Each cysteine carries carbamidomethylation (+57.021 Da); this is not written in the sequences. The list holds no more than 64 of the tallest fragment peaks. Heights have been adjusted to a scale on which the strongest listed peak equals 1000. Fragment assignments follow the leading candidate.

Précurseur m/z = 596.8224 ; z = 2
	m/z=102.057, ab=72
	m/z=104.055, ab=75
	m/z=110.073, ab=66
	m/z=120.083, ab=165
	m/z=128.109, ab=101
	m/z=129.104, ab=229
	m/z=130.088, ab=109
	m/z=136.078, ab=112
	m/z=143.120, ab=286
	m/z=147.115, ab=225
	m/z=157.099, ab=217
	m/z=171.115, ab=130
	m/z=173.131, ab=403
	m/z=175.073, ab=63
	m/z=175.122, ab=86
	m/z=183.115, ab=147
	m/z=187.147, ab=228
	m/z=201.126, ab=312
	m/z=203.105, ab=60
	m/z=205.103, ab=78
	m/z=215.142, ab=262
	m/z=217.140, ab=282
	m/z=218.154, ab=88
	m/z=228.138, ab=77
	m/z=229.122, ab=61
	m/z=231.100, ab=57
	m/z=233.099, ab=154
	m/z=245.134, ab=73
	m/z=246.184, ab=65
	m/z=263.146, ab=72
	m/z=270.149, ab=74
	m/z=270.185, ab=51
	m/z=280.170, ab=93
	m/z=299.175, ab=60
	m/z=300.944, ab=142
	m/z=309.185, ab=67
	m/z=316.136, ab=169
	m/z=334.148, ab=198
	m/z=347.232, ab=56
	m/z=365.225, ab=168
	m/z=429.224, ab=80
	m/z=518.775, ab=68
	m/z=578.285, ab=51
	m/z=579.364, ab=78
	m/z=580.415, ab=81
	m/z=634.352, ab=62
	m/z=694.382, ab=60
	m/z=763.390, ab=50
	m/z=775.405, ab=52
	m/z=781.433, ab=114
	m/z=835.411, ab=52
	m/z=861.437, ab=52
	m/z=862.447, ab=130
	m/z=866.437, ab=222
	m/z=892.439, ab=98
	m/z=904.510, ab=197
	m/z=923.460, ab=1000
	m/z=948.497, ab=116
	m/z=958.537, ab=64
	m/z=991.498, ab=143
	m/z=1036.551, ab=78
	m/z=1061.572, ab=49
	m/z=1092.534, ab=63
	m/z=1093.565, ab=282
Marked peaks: {"y1 +K": 147.115, "y2 +A": 218.154, "y3 +F": 365.225, "y5 +TL": 579.364, "y6 +D": 694.382, "y8 +GD": 866.437, "y9 +G": 923.460, "y10 +I": 1036.551, "y10^2+": 518.775, "y11 +G": 1093.565, "b2 +VG": 157.099, "b3 +I": 270.185, "y1-NH3": 130.088, "y2-NH3": 201.126, "a2": 129.104, "internal GIG": 228.138, "Imm-F": 120.083}
Shortlist: {"VGIGGDDTLFAK": 0.99}
Elemental formula: C53H85N13O18
Calculated mass: 1191.6136 Da
Mass error: +14.0 ppm
Matched intensity: 40%
Bond coverage: 9 of 11
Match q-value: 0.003
Neutral mass: 1191.630 Da
Order not shown by the fragments: G5-D6, T8-L9

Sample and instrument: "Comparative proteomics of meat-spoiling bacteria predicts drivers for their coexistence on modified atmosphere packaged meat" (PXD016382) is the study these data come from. Recorded for this sample: material: bacterial cells; medium: meat simulation medium; time: exponential growth phase. The proteins underwent trypsin digestion. Instrument and fragmentation method: Q Exactive HF-X, HCD.